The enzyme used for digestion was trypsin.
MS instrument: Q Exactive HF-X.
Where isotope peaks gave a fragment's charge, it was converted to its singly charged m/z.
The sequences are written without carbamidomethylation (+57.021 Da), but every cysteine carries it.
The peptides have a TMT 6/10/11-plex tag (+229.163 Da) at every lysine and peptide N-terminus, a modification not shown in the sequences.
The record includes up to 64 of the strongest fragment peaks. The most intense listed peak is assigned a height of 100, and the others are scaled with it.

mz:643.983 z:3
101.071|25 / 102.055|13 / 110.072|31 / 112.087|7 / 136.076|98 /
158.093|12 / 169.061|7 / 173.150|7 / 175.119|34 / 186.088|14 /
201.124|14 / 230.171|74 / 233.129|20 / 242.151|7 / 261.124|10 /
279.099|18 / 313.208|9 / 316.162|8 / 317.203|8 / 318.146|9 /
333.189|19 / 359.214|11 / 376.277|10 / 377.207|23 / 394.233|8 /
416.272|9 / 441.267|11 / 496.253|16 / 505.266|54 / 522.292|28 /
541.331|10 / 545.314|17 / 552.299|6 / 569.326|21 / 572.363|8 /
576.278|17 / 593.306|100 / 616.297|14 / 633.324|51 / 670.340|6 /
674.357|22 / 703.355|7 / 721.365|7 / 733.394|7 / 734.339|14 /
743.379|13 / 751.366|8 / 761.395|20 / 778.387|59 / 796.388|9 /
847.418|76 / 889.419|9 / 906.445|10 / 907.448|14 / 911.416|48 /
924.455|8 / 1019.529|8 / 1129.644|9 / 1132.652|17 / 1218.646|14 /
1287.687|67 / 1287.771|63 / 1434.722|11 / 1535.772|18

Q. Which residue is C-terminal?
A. R, that is, arginine.

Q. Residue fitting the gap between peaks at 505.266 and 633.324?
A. The interval measures 128.058 and matches glutamine (Q), residue mass 128.059.

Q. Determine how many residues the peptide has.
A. Residue count: 14.

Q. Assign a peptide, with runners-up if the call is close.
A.
- M(+15.99)QQYDLQGQPYGTR: firm

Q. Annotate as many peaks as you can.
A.
101.071 → Imm-Q
112.087 → Imm-R-NH3
136.076 → Imm-Y
158.093 → y1-NH3
175.119 → y1
186.088 → internal-QG
230.171 → cleaved tag
233.129 → internal-PY-CO
242.151 → internal-LQ
261.124 → internal-PY
279.099 → internal-YD
316.162 → y3-NH3
318.146 → internal-PYG
333.189 → y3
377.207 → b1
441.267 → b2-CH4SO
496.253 → y4
505.266 → b2
569.326 → b3-CH4SO
576.278 → y5-NH3
593.306 → y5
616.297 → b3-NH3
633.324 → b3
703.355 → y6-H2O
721.365 → y6
778.387 → y7
796.388 → b4
847.418 → b5-CH4SO
889.419 → y8-NH3
906.445 → y8
911.416 → b5
1019.529 → y9